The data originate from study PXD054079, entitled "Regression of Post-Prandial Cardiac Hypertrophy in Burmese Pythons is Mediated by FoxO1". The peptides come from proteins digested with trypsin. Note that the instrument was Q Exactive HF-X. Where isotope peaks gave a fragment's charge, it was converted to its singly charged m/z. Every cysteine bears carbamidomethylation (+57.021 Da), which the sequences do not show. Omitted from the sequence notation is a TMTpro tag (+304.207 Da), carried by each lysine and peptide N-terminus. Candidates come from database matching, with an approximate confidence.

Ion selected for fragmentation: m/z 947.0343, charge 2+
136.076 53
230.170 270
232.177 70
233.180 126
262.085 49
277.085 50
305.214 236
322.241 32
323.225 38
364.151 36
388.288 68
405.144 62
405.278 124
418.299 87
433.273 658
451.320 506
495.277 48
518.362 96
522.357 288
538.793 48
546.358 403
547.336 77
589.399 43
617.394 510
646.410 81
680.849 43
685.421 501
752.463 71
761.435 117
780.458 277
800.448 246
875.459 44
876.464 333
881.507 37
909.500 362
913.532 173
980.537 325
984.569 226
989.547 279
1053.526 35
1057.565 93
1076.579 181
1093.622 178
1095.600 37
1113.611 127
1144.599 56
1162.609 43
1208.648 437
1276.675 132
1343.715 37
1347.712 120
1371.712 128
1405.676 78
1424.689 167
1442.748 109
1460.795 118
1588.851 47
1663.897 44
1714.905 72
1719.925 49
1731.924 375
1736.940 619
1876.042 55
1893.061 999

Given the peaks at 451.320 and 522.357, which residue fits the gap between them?
Subtraction gives 71.037, which matches the residue mass of alanine (A) (71.037).

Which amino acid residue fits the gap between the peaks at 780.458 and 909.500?
It works out to 129.042, which fits glutamate (E) (residue mass 129.043).

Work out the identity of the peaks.
mz,ion
451.320,y1 +K
522.357,y2 +A
685.421,y3 +Y
800.448,y4 +D
913.532,y5 +L
984.569,y6 +A
1113.611,y7 +E
1276.675,y8 +Y
1347.712,y9 +A
1460.795,y10 +L
433.273,b1 +Q
546.358,b2 +L
617.394,b3 +A
780.458,b4 +Y
909.500,b5 +E
980.537,b6 +A
1093.622,b7 +L
1208.648,b8 +D
1371.712,b9 +Y
1442.748,b10 +A
1095.600,y7-H2O
405.278,a1
518.362,a2
589.399,a3
752.463,a4
881.507,a5
1343.715,a9
1893.061,precursor
364.151,internal-AYE
136.076,Imm-Y
305.214,intact tag

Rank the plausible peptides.
QLAYEALDYAK, 0.99

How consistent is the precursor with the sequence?
From the calculated m/z, 947.0343, an error of 0.0 ppm follows.